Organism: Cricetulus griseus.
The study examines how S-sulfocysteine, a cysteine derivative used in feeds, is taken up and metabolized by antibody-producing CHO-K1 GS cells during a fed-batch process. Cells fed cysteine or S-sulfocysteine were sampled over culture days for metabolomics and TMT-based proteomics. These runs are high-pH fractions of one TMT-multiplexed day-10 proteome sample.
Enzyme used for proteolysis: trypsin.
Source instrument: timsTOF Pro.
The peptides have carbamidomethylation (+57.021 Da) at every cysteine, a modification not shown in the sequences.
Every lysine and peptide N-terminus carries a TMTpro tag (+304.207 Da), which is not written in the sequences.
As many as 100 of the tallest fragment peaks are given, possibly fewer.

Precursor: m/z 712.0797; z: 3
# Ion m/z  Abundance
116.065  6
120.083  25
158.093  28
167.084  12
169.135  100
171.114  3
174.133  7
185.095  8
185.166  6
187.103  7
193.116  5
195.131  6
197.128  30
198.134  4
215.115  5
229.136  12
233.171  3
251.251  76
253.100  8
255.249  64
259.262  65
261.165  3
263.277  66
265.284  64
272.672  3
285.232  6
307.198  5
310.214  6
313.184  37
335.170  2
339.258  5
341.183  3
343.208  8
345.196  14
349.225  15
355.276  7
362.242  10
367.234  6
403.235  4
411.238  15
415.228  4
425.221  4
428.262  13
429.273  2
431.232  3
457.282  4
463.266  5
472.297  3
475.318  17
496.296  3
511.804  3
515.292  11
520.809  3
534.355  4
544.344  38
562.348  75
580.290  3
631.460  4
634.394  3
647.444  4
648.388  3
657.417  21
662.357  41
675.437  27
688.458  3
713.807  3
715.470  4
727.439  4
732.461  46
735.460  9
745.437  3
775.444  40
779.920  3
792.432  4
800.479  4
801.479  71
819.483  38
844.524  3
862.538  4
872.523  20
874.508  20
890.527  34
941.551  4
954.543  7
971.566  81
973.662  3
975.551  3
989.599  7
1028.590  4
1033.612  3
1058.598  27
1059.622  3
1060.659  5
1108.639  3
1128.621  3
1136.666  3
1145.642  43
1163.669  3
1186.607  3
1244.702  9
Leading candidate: GLSLGSAVSSPVLFSPVGR, 99%
PTMs: only the fixed ones; Formula: C90[13C]7H161N23[15N]2O28; Precursor error: +2.5 ppm; Explained intensity: 59%; Cleavages seen: 15 of 18; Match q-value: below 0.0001; Neutral mass: 2133.217 Da
Ions assigned: 428.262 (y(4)) | 515.292 (y(5)) | 662.357 (y(6)) | 775.444 (y(7)) | 874.508 (y(8)) | 971.566 (y(9)) | 1058.598 (y(10)) | 1145.642 (y(11)) | 1244.702 (y(12)) | 362.242 (b(1)) | 475.318 (b(2)) | 562.348 (b(3)) | 675.437 (b(4)) | 732.461 (b(5)) | 819.483 (b(6)) | 890.527 (b(7)) | 989.599 (b(8)) | 1163.669 (b(10)) | 158.093 (y(1)-17) | 215.115 (y(2)-17) | 411.238 (y(4)-17) | 954.543 (y(9)-17) | 1128.621 (y(11)-17) | 544.344 (b(3)-18) | 657.417 (b(4)-18) | 801.479 (b(6)-18) | 872.523 (b(7)-18) | 534.355 (a(3)) | 647.444 (a(4)) | 169.135 (PV-28 internal) | 171.114 (LG internal) | 197.128 (PV internal) | 310.214 (PVL internal) | 341.183 (SPVG internal) | 431.232 (FSPV internal) | 457.282 (PVLF internal) | 120.083 (F immonium)